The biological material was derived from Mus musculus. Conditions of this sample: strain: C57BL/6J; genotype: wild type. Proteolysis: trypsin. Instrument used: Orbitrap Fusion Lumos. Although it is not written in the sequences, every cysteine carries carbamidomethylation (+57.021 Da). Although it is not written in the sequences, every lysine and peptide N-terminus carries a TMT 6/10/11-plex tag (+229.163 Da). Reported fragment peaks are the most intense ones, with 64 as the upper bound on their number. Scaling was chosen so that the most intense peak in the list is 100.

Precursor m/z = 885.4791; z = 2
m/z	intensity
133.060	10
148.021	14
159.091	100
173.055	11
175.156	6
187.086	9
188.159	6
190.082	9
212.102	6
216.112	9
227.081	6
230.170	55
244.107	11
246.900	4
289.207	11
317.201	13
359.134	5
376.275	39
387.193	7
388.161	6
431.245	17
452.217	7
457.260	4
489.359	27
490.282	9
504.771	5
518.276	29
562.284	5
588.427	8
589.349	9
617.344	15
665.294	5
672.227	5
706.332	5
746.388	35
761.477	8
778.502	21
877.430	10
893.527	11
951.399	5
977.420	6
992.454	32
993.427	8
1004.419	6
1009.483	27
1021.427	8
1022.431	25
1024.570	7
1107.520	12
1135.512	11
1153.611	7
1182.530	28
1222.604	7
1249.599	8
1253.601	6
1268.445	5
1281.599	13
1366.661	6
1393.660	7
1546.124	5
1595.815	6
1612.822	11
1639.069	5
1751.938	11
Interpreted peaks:
159.091	immonium W
230.170	whole tag
289.207	a1
317.201	b1
376.275	y1
431.245	b2
489.359	y2
490.282	a3
518.276	b3
588.427	y3
589.349	a4
617.344	b4
746.388	b5
761.477	y4-NH3
778.502	y4
877.430	b6
893.527	y5
992.454	b7
1024.570	y6
1153.611	y7
1182.530	b8
1253.601	a9
1281.599	b9
Matches:
* SNSVEMDW[Trp->Kynurenin]VLK [fairly high, 90%]
Share of listed intensity explained: 61%
Bond coverage: 10 of 10
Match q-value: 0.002
Source protein: Heterogeneous nuclear ribonucleoprotein H2 (Hnrnph2, P70333)
Location: 88-98
Neutral mass: 1768.944 Da